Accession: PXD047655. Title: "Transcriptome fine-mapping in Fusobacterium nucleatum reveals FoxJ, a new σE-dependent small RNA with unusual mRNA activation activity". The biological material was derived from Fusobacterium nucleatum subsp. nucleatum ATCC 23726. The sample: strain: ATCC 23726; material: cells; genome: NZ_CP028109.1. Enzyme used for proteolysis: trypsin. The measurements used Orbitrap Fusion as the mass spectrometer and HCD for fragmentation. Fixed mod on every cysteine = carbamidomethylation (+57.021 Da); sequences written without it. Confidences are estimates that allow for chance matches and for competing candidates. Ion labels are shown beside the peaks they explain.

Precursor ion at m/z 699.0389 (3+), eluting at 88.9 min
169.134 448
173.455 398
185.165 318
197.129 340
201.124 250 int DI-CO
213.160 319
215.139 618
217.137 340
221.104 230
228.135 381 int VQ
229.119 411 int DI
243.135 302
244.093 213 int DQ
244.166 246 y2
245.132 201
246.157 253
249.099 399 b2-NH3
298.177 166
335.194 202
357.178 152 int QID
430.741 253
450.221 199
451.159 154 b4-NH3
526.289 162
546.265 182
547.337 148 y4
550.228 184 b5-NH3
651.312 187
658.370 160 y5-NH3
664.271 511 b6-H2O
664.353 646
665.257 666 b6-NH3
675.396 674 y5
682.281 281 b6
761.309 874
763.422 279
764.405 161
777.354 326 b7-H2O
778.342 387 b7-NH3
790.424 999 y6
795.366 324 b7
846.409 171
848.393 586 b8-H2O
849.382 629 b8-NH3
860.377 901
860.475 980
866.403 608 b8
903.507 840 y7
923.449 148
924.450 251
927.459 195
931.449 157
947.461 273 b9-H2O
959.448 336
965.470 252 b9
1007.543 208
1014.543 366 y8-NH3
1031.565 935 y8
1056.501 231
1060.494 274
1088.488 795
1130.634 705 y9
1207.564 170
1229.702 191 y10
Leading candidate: QHSDVDIAVVQIDQFRPK (confidence 99%)
Mods: none | Calculated mass: 2094.0858 Da | Precursor mass error: +4.3 ppm | Explained intensity: 51% | Backbone bonds with an ion: 10 of 17 | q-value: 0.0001 | Protein: Uncharacterized protein (HMPREF0397_1984, D5RFJ9) | Organism: Fusobacterium nucleatum | Observed mass: 2094.095 Da
Likely also present: SDDRTGEVVEFPVTLDTSK/3 at m/z 699.01, with y3 335.19, y4 450.22, y6 664.35, b7 761.31, y7 763.42, b8 860.38, y8 860.48, b9 959.45, y9 1007.54, b10 1088.49